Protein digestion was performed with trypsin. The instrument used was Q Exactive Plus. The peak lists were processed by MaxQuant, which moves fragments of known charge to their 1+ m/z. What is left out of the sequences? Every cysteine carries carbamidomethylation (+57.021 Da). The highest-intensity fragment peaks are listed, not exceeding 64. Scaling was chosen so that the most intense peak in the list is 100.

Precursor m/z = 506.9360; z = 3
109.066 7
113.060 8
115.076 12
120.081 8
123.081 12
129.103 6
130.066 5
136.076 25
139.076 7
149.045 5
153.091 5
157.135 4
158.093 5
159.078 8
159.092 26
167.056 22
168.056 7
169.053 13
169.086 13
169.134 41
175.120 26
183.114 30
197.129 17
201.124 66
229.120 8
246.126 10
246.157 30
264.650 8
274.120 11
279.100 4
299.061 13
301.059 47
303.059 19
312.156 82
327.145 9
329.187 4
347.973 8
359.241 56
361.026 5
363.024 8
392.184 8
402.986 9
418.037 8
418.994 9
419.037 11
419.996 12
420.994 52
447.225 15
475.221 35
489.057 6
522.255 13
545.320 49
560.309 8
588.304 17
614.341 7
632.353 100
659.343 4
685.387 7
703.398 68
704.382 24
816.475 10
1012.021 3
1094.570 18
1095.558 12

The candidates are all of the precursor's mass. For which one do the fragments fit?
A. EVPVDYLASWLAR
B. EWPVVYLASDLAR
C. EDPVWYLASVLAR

Answer: A
The b and y ions that match come to 9 for A, 3 for B and 3 for C.

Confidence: high
Peak annotations: 175.120 = y1, 246.157 = y2, 359.241 = y3, 545.320 = y4, 632.353 = y5, 703.398 = y6, 816.475 = y7, 1094.570 = y9, 229.120 = b2, 158.093 = y1-NH3, 264.650 = y4-NH3^2, 614.341 = y5-H2O, 685.387 = y6-H2O, 522.255 = b5-H2O, 201.124 = a2, 159.078 = int. AS, 169.134 = int. VP-CO, 197.129 = int. VP, 246.126 = int. SW-CO, 274.120 = int. SW, 279.100 = int. DY, 312.156 = int. PVD, 392.184 = int. DYL, 475.221 = int. PVDY, 588.304 = int. PVDYL, 659.343 = int. PVDYLA, 136.076 = imm Y, 159.092 = imm W